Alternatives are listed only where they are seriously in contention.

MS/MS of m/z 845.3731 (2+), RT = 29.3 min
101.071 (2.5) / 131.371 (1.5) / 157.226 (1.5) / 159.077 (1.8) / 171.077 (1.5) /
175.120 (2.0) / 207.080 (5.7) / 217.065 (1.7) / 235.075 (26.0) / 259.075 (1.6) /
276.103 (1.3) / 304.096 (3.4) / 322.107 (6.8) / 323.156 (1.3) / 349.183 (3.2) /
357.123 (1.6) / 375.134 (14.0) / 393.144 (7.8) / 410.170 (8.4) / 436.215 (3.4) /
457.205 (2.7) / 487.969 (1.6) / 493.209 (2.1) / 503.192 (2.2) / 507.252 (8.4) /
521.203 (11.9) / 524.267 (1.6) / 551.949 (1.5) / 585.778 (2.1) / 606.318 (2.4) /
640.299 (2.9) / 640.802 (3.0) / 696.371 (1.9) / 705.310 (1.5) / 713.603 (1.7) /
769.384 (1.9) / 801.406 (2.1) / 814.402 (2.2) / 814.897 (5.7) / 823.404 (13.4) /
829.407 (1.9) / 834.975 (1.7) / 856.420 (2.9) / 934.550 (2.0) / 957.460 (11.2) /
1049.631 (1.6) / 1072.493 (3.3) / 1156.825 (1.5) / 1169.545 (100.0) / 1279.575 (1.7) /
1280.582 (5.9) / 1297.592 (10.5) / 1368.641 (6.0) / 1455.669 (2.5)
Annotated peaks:
y11: 1169.545
b2: 235.075
b4-H2O: 375.134
b5: 521.203
y9: 957.460
y12: 1297.592
y5: 507.252
b4: 393.144
b3: 322.107
y13: 1368.641
y12-NH3: 1280.582
a2: 207.080
b3-H2O: 304.096
y4: 436.215
y10: 1072.493
y3: 349.183
y12-H2O++ iso1: 640.802
y12-H2O++: 640.299
y8: 856.420
b5-CH4SO: 457.205
y14: 1455.669
Q immonium: 101.071
y6: 606.318
b5-H2O: 503.192
a5: 493.209
y1: 175.120
y7: 769.384
int SA: 159.077
b2-H2O: 217.065
b2-CH4SO: 171.077
First choice: M[Oxidation]SSAQPDTSYVASSSR (confidence 99%)
Mods: oxidation on M1; Calculated monoisotopic mass: 1688.7312 Da; Precursor mass error: +0.3 ppm; Intensity explained: 80%; Protein: Telomerase Cajal body protein 1 (WRAP53, Q9BUR4); Protein positions: 235-250; Species: Homo sapiens; Measured neutral mass: 1688.732 Da

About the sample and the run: The sample comes from Homo sapiens. Triton X-100/TBS protein extraction, ProteoMiner low-abundance protein enrichment, tryptic digestion, peptide fractionation; LC-MS/MS on Q Exactive HF with PRM verification. Sample details: material: bladder tissue; method: LC-MS/MS, Q Exactive HF. Fragmentation: HCD.